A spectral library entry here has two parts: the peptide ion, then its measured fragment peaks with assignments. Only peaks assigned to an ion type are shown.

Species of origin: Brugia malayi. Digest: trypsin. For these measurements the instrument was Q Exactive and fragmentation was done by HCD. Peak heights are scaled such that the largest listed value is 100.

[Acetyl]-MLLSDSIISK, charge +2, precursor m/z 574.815
[749.398, 100] [y7], [287.141, 53] [b2], [862.486, 51] [y8], [234.143, 44] [y2], [272.086, 28] [internal SDS-H2O]
[290.097, 27] [internal SDS], [147.112, 25] [y1], [347.227, 16] [y3], [129.102, 14] [y1-H2O], [104.053, 13] [imm(M)]
[403.180, 11] [internal LSDS], [174.058, 11] [b1], [203.065, 11] [internal SD], [130.085, 10] [y1-NH3], [460.308, 10] [y4]
[316.147, 10] [internal LSD], [662.370, 9] [y6], [216.133, 9] [y2-H2O]
Confidence: secure

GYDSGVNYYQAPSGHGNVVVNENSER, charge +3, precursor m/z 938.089
[136.075, 100] [imm(Y)], [193.097, 57] [a2], [1118.013, 40] [y20++ isotope], [797.880, 33] [y15++], [1117.512, 27] [y20++]
[833.398, 24] [y16++], [110.071, 23] [imm(H)], [978.959, 21] [y18++], [221.091, 18] [b2], [250.118, 17] [internal NY-CO]
[847.385, 16] [y7], [1060.991, 15] [y19++ isotope], [946.457, 15] [y8], [175.118, 13] [y1], [1216.589, 13] [y11]
[336.118, 12] [b3], [748.319, 12] [y6], [278.113, 11] [internal NY], [1060.491, 10] [y19++], [370.207, 10] [internal GNVV]
[579.240, 9] [b6], [505.237, 9] [y4], [888.918, 8] [y17-NH3++], [203.066, 8] [internal DS], [292.128, 8] [internal YQ]
[167.092, 8] [internal GH-CO], [185.055, 8] [internal DS-H2O], [1594.755, 8] [y15], [932.416, 7] [prec-NH3+++], [195.087, 7] [internal GH]
[214.118, 7] [internal VN], [1195.554, 7] [y22++], [561.230, 6] [b6-H2O], [897.428, 6] [y17++]
Confidence: secure

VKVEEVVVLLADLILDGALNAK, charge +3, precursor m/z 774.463
[801.441, 100] [y8], [201.122, 94] [y2-NH3], [688.357, 83] [y7], [129.101, 82] [y1-H2O], [573.331, 68] [y6]
[882.524, 68] [b8], [783.456, 52] [b7], [332.190, 52] [y3], [300.153, 49] [internal LAD], [995.607, 48] [b9]
[914.525, 47] [y9], [218.148, 47] [y2], [244.091, 44] [internal DGA], [684.389, 35] [b6], [647.879, 35] [b12++]
[445.274, 35] [y4], [147.112, 34] [y1], [413.236, 30] [internal LLAD], [315.164, 27] [y3-NH3], [1294.753, 26] [b12]
[130.086, 25] [y1-NH3], [357.174, 25] [internal LDGA]
Confidence: secure

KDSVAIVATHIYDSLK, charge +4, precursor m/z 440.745
[110.071, 100] [imm(H)], [129.102, 55] [y1-H2O], [501.266, 49] [b5], [244.128, 47] [b2], [130.086, 47] [y1-NH3]
[573.809, 42] [y10++], [147.112, 39] [y1], [438.234, 37] [y7++], [524.275, 35] [y9++], [625.316, 32] [y5]
[239.113, 30] [internal TH], [223.154, 29] [internal HI-CO], [136.075, 27] [imm(Y)], [738.405, 26] [y6], [310.150, 23] [internal ATH]
[251.149, 23] [internal HI], [430.229, 23] [b4], [347.229, 22] [y3], [529.239, 19] [internal HIYD], [614.349, 18] [b6]
[489.259, 16] [y8++ isotope], [488.757, 15] [y8++], [171.112, 15] [internal VA], [226.118, 15] [b2-H2O], [352.197, 14] [internal THI]
[483.256, 13] [b5-H2O], [143.117, 12] [internal VA-CO], [279.097, 12] [internal YD], [473.269, 11] [a5], [366.129, 10] [internal YDS]
[292.139, 9] [internal ATH-H2O], [227.101, 9] [b2-NH3]
Confidence: secure